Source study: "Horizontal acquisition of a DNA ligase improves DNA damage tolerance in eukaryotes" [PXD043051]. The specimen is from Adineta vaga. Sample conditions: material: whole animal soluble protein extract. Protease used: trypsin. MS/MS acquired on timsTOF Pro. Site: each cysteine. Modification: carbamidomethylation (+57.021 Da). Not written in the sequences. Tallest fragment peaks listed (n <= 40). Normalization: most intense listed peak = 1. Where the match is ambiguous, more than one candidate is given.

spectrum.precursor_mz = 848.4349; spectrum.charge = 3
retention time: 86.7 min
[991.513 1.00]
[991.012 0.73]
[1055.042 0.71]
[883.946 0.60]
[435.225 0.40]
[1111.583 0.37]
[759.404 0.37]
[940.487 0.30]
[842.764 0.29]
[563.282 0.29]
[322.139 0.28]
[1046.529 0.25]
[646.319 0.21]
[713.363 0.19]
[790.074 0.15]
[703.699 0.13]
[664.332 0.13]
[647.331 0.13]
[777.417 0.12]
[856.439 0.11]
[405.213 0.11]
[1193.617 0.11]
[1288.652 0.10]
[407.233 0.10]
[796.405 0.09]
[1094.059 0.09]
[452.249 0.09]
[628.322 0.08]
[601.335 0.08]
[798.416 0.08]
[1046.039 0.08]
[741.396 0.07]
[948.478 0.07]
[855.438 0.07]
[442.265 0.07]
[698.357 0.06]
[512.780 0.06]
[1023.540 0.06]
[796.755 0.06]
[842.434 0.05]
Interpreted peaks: 1288.652 [y11] | 713.363 [y12^2 +H] | 798.416 [y14^2 +GL] | 855.438 [y15^2 +N] | 883.946 [y16^2 +G] | 940.487 [y17^2 +I] | 991.012 [y18^2 +T] | 1055.042 [y19^2 +Q] | 1111.583 [y20^2 +L] | 741.396 [y20^3] | 322.139 [b3 +SAY] | 435.225 [b4 +L] | 563.282 [b5 +Q] | 664.332 [b6 +T] | 777.417 [b7 +I] | 948.478 [b9 +GN] | 628.322 [b12^2 +GLH] | 1046.039 [y19-18^2] | 1046.529 [y19-17^2] | 646.319 [b6-18] | 759.404 [b7-18] | 842.434 [p-18^3] | 842.764 [p-17^3] | 405.213 [internal-YLQ] | 991.513 [y18^2 M+1]
Call: SAYLQTIGNGLHPDIDIFWTGPK [0.90]
Calculated mass: 2542.2856 Da; Precursor mass error: -1.1 ppm; Explained intensity: 83%; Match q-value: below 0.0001; From protein: protein O-GlcNAcase (EDS130_LOCUS20805, A0A814DF48); Location: 177-199; Measured neutral mass: 2542.283 Da; Residues whose order the peaks leave open: S1-Y3, G10-L11, P13-K23